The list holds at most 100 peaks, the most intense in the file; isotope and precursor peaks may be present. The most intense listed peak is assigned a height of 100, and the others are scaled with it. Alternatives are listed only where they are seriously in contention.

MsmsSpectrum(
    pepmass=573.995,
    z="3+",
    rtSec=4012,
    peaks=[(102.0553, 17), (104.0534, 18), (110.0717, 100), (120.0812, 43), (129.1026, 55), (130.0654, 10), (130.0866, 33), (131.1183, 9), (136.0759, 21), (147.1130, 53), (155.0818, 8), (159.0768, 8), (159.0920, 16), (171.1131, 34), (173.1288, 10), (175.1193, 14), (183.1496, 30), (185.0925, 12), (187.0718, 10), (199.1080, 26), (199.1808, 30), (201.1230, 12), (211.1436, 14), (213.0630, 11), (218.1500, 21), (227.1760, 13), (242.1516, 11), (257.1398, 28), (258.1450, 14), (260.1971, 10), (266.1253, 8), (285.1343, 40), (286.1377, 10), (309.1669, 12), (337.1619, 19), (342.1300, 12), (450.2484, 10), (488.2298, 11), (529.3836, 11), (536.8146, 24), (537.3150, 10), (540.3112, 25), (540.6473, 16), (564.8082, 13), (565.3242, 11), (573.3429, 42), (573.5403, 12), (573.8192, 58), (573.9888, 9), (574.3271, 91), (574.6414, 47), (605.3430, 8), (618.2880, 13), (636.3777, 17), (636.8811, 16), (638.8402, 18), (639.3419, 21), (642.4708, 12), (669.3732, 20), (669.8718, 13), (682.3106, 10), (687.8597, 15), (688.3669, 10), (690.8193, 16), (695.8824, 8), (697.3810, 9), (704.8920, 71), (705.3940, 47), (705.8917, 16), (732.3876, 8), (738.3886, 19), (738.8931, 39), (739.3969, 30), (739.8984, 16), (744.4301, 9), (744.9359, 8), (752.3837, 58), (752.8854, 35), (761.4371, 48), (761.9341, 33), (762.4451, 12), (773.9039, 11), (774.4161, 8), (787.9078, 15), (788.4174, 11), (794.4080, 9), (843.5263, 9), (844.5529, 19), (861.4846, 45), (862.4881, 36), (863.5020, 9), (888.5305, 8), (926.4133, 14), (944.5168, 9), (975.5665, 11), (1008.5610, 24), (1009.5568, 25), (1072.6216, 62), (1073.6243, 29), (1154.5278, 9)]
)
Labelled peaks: 104.0534 -> imm. M; 110.0717 -> imm. H; 129.1026 -> y1-18; 130.0866 -> y1-17; 147.1130 -> y1; 171.1131 -> a2; 199.1080 -> b2; 266.1253 -> int(AGH); 337.1619 -> int(AAGH); 529.3836 -> y4; 536.8146 -> y9^2; 537.3150 -> y9^2+i; 540.3112 -> y15^3; 540.6473 -> y15^3+i; 573.9888 -> p^3; 605.3430 -> y10^2; 642.4708 -> y5; 669.3732 -> y12^2; 669.8718 -> y12^2+i; 695.8824 -> y13-18^2; 704.8920 -> y13^2; 705.3940 -> y13^2+i; 705.8917 -> y13^2+2i; 761.4371 -> y14^2; 761.9341 -> y14^2+i; 888.5305 -> y7; 975.5665 -> y8; 1072.6216 -> y9; 1073.6243 -> y9+i
Interpretation: TPIAAGHPSMN[+0.9840]LLLRK
Probability: 90%
Modified residues: deamidation on N11
Theoretical neutral mass: 1718.9502 Da
Intensity explained: 38%
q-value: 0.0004
Neutral mass: 1718.963 Da
Residues the ladder does not order: A5-G6, M10-N11, L13-R15

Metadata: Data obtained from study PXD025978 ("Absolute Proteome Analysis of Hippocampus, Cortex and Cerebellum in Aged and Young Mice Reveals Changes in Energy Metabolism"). The sample was obtained from Mus musculus. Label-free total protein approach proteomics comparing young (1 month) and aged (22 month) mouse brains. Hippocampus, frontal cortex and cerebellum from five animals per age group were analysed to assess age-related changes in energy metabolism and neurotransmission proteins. Sample details: strain: C57BL/10J; extract: SDS lysate, MED FASP LysC and trypsin digest. Digestion: trypsin. Precursors were fragmented using HCD; instrument: Q Exactive HF.